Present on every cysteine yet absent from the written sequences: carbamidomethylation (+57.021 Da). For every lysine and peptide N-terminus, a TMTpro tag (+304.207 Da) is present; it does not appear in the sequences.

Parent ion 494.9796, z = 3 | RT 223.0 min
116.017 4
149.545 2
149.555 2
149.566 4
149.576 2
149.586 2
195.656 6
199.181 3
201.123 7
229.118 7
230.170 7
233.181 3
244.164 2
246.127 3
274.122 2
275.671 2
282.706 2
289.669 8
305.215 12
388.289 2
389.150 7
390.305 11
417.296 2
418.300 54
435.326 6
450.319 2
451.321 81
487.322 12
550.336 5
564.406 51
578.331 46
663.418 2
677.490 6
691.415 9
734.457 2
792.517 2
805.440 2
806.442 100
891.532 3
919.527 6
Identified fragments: {"451.32": "y1 +K", "564.41": "y2 +L", "282.71": "y2++", "677.49": "y3 +I", "792.52": "y4 +D", "418.30": "b1 +I", "578.33": "b2 +C", "691.42": "b3 +L", "806.44": "b4 +D", "919.53": "b5 +I", "390.31": "a1", "550.34": "a2", "663.42": "a3", "891.53": "a5", "201.12": "int(LD-CO)", "229.12": "int(LD)", "246.13": "int(CL-CO)", "274.12": "int(CL)", "389.15": "int(CLD)", "305.22": "cleaved tag"}
Sequence: ICLDILK
ID confidence: 0.65
Also possible: LCLDLLK, probability 0.35
The I/L forms fit the peaks equally well.
Observed mass: 1481.917 Da

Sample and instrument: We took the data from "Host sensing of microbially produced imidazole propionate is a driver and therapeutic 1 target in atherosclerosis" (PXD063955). The sample derives from Mus musculus. Proteins were subjected to digestion with trypsin. The spectra come from Orbitrap Fusion, and fragmentation was by HCD.